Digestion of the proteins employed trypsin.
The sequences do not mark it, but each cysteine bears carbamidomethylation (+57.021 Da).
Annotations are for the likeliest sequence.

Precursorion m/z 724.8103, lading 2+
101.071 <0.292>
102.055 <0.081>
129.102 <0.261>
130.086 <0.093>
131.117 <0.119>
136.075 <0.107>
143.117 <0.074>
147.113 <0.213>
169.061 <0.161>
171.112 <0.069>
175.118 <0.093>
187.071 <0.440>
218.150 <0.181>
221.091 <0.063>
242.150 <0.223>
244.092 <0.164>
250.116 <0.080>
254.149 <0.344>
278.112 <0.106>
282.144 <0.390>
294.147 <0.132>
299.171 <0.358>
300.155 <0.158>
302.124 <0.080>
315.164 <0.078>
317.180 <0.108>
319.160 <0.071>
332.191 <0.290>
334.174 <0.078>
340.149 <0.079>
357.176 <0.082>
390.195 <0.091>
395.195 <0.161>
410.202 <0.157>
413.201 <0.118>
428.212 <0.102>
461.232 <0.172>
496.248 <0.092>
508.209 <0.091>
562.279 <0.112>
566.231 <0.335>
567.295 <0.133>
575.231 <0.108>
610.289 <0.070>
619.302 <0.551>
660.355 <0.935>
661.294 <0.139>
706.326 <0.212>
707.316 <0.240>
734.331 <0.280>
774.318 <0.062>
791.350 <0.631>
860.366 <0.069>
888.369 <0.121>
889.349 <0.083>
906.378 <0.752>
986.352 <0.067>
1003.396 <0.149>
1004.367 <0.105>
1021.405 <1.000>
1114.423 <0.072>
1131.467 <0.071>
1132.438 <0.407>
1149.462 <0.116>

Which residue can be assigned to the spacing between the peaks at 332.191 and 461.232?
Here the gap is 129.041, a match for glutamate (E) with its residue mass of 129.043.

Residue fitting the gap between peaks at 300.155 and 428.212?
With a residue mass of 128.059, glutamine (Q) matches the gap of 128.057.

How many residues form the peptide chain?
Its length is 14 residues.

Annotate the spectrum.
- y1+ +K, 147.113
- y2+ +A, 218.150
- y3+ +N, 332.191
- y4+ +E, 461.232
- y5+ +T, 562.279
- y6+ +G, 619.302
- y7+ +D, 734.331
- y8+ +G, 791.350
- y9+ +N[Deamidated], 906.378
- y10+ +D, 1021.405
- y11+ +Q, 1149.462
- y11++, 575.231
- b2+ +EG, 187.071
- b3+ +L, 300.155
- b4+ +Q, 428.212
- y1-H2O+, 129.102
- y1-NH3+, 130.086
- y3-NH3+, 315.164
- y8-NH3+, 774.318
- y9-H2O+, 888.369
- y9-NH3+, 889.349
- y10-H2O+, 1003.396
- y10-NH3+, 1004.367
- y11-NH3+, 1132.438
- y11-H2O++, 566.231
- b2-H2O+, 169.061
- b3-H2O+, 282.144
- b4-H2O+, 410.202
- a1+, 102.055
- internal GL-CO, 143.117
- internal GL, 171.112
- internal LQ, 242.150
- internal QD, 244.092
- internal GLQ, 299.171
- internal LQD, 357.176
- Imm-Q, 101.071

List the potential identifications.
EGLQDN[Deamidated]GDGTENAK - 99%

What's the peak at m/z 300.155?
m/z 300.155 is due to b3+, that is, the first 3 residues (EGL), charge 1+.

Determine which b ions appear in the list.
b2, b3 and b4.

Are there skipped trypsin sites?
Zero missed sites.

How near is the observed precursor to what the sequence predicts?
Error -0.2 ppm vs. calculated m/z 724.8104.